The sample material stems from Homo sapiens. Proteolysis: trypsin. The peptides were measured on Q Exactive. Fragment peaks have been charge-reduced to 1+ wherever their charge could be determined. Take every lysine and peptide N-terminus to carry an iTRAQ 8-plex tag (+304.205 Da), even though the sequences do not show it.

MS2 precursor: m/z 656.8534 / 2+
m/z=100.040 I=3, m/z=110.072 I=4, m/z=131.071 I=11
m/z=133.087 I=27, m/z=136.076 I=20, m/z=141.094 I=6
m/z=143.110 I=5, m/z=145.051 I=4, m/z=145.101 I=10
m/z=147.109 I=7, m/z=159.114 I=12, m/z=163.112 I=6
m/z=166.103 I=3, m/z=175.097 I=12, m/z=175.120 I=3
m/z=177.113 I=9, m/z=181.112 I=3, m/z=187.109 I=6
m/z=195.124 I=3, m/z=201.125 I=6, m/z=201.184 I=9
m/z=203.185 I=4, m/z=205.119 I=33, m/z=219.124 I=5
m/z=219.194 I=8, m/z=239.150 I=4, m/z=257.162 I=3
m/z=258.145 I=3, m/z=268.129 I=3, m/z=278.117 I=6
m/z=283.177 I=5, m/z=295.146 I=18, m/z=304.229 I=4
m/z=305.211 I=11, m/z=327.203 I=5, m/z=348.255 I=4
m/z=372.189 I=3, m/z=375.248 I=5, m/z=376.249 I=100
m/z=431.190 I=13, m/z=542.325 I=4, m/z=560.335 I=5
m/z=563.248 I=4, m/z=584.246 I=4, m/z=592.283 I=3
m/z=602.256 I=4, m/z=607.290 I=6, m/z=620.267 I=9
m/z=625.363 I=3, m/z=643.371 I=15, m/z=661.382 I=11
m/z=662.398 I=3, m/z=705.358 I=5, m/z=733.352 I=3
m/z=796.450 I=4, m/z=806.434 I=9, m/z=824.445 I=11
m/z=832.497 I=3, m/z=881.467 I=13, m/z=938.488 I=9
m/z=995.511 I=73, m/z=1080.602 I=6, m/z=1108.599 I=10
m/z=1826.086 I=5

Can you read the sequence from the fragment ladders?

In neutral form, the 2+ precursor at m/z 656.8534 has a mass of 1311.692 Da.

We read the b series from the N-terminus, starting from a proton (1.007):
b1 376.249: +375.242 = A with the terminal +304.21
b3 560.335: +184.086 = a mass that would fit P + S
b4 661.382: +101.047 = T
b5 824.445: +163.063 = Y
b6 881.467: +57.022 = G
b7 938.488: +57.021 = G
b8 995.511: +57.023 = G
b9 1108.599: +113.088 = L/I
(MH+ - H2O) less the final b ion: 186.09 = a mass that would fit W, or S + V

Result: A[gap 184.086]TYGGGL[gap 186.09], incomplete where a mass is shown. L = Leu or Ile.

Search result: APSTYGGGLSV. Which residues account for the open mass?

- PS: calculated 184.085, observed 184.086
- SV: calculated 186.100, observed 186.09
Peptide mass: 1311.698 Da (calculated).

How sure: 99%
Annotation:
376.25 → b1
995.51 → b8
205.12 → y2
136.08 → imm(Y)
643.37 → b4-H2O
881.47 → b6
305.21 → tag ion
661.38 → b4
824.45 → b5
1108.60 → b9
938.49 → b7
806.43 → b5-H2O
1080.60 → a9
201.13 → internal-LS
187.11 → y2-H2O
560.34 → b3
348.26 → a1
563.25 → internal-PSTYGG
796.45 → a5
542.33 → b3-H2O
258.15 → internal-GLS